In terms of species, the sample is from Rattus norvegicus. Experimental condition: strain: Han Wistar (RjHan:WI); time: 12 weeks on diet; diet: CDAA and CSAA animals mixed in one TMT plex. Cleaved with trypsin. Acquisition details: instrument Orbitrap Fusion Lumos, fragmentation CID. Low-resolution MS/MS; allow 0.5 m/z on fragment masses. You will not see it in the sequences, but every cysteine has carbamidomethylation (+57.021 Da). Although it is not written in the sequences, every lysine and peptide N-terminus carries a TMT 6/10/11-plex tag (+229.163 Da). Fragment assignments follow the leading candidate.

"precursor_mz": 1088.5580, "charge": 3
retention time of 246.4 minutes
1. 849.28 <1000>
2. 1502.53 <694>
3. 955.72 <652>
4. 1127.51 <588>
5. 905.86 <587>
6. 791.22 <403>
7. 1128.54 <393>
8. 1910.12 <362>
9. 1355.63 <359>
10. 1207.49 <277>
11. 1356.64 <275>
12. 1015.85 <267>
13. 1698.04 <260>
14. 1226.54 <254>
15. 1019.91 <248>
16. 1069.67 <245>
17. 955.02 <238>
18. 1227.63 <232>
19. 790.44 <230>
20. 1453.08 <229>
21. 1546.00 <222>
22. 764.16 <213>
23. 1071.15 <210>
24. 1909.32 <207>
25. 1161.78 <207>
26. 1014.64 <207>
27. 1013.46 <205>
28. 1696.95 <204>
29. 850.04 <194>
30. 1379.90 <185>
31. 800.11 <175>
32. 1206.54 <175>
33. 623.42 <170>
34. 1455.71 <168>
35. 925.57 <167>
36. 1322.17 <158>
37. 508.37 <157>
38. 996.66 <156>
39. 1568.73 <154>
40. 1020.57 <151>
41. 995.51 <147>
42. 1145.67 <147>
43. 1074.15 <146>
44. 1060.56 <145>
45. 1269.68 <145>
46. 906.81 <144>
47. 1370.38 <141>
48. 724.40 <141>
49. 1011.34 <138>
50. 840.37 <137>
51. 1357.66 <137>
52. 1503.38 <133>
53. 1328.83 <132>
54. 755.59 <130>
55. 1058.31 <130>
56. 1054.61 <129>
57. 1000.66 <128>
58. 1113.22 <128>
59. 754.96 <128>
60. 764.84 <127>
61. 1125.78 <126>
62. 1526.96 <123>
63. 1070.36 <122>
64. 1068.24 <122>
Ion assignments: y4 508.37; y5 623.42; y6 724.40; b13-H2O 2+ 790.44; b14 2+ 849.28; b15 2+ 905.86; b7 925.57; b16 2+ 955.02; y8-H2O 995.51; y8 1013.46; b17 2+ 1019.91; y9 1127.51; y9 M+1 1128.54; b20 2+ 1206.54; y10 1226.54; y10 M+1 1227.63; y11 1355.63; y11 M+1 1356.64; y26 2+ 1453.08; b12 1526.96; b14 1696.95; b14 M+1 1698.04
Sequence: EGLIGLLQEENTAVLVEVNCETDFVSR
Certainty: high
Also possible: none
Precursor error: -2.2 ppm
From protein: Elongation factor Ts, mitochondrial (Tsfm, Q9QYU2)
Position in protein: 103-129
Protein's organism: Rattus norvegicus
Observed mass: 3262.652 Da
Order not fixed by the main ion series: G2-L7, Q8-T12, A13-V14, F24-R27